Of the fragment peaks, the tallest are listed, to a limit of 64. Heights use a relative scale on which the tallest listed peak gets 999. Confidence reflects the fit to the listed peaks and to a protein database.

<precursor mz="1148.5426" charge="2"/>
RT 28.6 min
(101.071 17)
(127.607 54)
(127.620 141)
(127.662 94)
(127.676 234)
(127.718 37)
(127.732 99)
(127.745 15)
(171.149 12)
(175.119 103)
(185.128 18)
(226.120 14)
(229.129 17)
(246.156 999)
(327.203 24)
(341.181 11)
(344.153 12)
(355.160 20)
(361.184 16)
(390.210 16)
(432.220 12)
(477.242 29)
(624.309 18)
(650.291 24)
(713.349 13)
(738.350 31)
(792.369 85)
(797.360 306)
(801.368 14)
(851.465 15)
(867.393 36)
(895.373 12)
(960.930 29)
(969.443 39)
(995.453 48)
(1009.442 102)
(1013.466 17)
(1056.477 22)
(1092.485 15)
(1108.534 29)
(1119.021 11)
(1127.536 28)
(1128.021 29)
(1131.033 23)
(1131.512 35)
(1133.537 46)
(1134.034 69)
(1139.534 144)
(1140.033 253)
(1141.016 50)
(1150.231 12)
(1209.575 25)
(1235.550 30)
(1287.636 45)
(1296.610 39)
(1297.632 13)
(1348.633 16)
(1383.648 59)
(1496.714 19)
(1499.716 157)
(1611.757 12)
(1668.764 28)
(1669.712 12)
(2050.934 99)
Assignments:
175.119 → y1
246.156 → y2
361.184 → y3
432.220 → y4
650.291 → y6
797.360 → y7
1009.442 → y9
792.369 → y14++
969.443 → y17++
1056.477 → y19++
185.128 → b2
713.349 → b7
1287.636 → b12
1499.716 → b14
2050.934 → b19
229.129 → y2-NH3
344.153 → y3-NH3
1235.550 → y11-NH3
1348.633 → y12-NH3
960.930 → y17-NH3++
341.181 → b4-H2O
1139.534 → p-H2O++
1140.033 → p-NH3++
226.120 → int. PQ
355.160 → int. PQE
101.071 → imm Q
Shortlist:
1) IASSPQESMLSRPDFSMADAR: confident, 99%
PTMs: none; Molecular formula: C95H154N28O34S2; Theoretical neutral mass: 2295.0624 Da; Precursor mass error: +3.6 ppm; Taxon: Akkermansia muciniphila; Precursor neutral mass: 2295.071 Da

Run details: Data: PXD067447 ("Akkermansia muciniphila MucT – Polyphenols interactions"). The sample derives from Akkermansia muciniphila ATCC BAA-835. Digestion: trypsin. Run on Orbitrap Exploris 480, fragmented with HCD.